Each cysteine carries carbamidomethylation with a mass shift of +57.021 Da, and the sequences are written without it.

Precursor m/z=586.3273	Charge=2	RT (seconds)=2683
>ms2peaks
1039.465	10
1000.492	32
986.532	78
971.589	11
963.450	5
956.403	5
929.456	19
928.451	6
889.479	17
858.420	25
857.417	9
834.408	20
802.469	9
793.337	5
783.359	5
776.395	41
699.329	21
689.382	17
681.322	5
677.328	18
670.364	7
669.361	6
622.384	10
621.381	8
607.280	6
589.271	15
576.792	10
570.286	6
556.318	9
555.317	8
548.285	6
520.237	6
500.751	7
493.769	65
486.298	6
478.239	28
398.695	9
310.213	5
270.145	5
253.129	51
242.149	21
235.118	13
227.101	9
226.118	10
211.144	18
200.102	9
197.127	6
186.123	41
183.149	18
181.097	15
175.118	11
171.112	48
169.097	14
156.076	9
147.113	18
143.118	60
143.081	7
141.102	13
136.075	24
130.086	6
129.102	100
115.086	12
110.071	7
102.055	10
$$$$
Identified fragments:
mz,ion
102.055,immonium E
129.102,y1-H2O
130.086,y1-NH3
147.113,y1
169.097,b2-NH3
186.123,b2
310.213,int. PLV
493.769,y9++
548.285,y5
677.328,y6
776.395,y7
889.479,y8
986.532,y9
Best hit: GKPLVEQMAAK, firm, 99%
PTMs: none; Formula: C51H90N14O15S; Calculated monoisotopic mass: 1170.6431 Da; Precursor error: -2.6 ppm; Bonds covered: 6 of 10; Stretches of unproven order: G1-K2, Q7-A10
Likely interfering peptide: M[Oxidation]KETAESYLGEKVEK, 3+, precursor 586.62. Ions: y6 689.382, b7 793.337, y7 802.469, b8 956.403

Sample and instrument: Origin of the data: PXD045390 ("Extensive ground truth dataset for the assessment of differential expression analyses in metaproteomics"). A ground-truth metaproteomics dataset built to benchmark statistical methods for differential protein abundance. Six microbes were grown in biological quadruplicate under one or two conditions (temperature, light, medium, or closely related strains) and their peptides were mixed at defined ratios into three background matrices (mouse feces, sterile corn root, gnotobiotic mouse feces), giving 13 mixes of different complexity in quadruplicate; pure cultures were also measured. Proteolysis: trypsin. How were the spectra acquired? On Orbitrap Exploris 480, using HCD.